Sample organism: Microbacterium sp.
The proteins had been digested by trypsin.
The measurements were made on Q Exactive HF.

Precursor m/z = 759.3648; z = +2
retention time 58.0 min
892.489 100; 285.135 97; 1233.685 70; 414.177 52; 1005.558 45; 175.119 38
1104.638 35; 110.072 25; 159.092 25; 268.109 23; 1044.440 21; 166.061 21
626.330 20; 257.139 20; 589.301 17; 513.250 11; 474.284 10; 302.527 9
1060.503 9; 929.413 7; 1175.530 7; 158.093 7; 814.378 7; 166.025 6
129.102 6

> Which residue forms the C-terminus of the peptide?
Arginine, symbol R.

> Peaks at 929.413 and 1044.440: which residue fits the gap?
The step is 115.027; aspartate (D) has residue mass 115.027 and matches it.

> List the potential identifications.
WRDAVADDDLWR (probable, 90%)

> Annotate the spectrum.
  175.119 y1
  159.092 imm W
  1044.440 b9
  589.301 y4
  474.284 y3
  1060.503 y9
  929.413 b8
  1175.530 y10
  158.093 y1-NH3
  814.378 b7
Probably co-isolated: FHEVLPTYVSGIR/2 at m/z 759.41, with b2 285.135, b3 414.177, b5 626.330, y8 892.489, y10 1104.638, y11 1233.685